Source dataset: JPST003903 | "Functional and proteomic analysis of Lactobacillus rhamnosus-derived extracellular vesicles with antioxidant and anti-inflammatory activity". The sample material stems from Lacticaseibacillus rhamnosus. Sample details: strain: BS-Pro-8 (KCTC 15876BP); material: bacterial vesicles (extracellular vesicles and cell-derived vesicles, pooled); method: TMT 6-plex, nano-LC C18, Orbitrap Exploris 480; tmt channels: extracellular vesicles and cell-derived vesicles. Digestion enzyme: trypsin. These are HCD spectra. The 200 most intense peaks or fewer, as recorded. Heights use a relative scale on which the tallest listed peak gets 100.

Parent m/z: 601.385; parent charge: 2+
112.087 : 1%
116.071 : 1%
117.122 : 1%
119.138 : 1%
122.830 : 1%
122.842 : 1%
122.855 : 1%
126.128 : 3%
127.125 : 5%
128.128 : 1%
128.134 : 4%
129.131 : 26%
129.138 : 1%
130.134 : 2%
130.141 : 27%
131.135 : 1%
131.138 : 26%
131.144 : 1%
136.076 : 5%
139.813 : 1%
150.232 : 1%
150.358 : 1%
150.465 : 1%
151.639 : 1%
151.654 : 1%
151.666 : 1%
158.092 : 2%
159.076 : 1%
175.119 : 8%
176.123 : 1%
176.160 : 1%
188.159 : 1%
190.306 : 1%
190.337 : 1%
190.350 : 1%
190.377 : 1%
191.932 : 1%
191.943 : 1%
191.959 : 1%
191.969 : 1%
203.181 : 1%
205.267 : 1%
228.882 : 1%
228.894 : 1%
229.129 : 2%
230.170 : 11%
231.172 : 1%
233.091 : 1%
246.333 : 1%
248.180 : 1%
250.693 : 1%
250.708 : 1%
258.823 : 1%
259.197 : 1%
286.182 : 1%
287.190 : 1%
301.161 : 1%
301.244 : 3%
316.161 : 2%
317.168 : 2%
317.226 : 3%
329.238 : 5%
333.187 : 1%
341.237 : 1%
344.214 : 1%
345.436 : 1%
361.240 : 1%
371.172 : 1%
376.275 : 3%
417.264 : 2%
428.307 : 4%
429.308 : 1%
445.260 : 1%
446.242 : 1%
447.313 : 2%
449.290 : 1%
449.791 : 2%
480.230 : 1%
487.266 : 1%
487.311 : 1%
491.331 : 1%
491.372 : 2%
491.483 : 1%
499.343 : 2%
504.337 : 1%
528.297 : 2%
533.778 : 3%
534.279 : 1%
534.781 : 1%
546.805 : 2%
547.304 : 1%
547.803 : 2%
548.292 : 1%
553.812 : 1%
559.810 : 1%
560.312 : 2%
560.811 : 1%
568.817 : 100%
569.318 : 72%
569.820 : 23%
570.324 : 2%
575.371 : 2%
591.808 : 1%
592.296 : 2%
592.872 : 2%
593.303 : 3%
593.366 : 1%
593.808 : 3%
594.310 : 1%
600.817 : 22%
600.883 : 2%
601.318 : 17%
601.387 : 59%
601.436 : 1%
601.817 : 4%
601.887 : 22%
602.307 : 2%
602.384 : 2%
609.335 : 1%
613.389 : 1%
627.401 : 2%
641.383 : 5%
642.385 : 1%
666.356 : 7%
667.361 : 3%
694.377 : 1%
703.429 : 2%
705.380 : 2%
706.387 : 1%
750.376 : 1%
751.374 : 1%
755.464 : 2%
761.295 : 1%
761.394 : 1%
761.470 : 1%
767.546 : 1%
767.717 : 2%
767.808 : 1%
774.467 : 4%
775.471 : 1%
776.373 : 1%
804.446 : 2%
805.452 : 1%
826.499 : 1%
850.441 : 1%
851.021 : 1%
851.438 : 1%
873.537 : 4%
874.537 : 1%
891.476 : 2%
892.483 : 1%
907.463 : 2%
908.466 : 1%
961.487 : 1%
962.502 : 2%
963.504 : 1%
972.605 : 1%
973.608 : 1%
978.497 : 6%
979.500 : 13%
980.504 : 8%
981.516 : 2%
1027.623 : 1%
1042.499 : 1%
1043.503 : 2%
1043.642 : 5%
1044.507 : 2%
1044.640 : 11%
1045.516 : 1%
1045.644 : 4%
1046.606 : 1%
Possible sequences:
* [+229.1629]-VVAQQAK[+229.1629] (90%)
Formula: C48[13C]8H98N12[15N]2O14 | Calculated mass: 1200.7596 Da | Intensity explained: 34% | Bond coverage: 6 of 6 | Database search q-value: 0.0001 | Observed mass: 1200.755 Da | Order not shown by the fragments: none
Peak labels:
m/z 126.13: tag reporter
m/z 127.13: tag reporter
m/z 128.13: tag reporter
m/z 128.13: tag reporter
m/z 129.13: tag reporter
m/z 129.14: tag reporter
m/z 130.13: tag reporter
m/z 130.14: tag reporter
m/z 131.14: tag reporter
m/z 131.14: tag reporter
m/z 131.14: tag reporter
m/z 230.17: whole tag
m/z 231.17: whole tag 13C
m/z 301.24: a1+
m/z 329.24: b1+
m/z 376.28: y1+
m/z 428.31: b2+
m/z 429.31: b2+ 13C
m/z 447.31: y2+
m/z 499.34: b3+
m/z 575.37: y3+
m/z 592.87: precursor-NH3++
m/z 601.39: precursor++
m/z 601.89: precursor++ 13C
m/z 602.38: precursor++ 13C2
m/z 627.40: b4+
m/z 703.43: y4+
m/z 755.46: b5+
m/z 774.47: y5+
m/z 775.47: y5+ 13C
m/z 826.50: b6+
m/z 873.54: y6+
m/z 874.54: y6+ 13C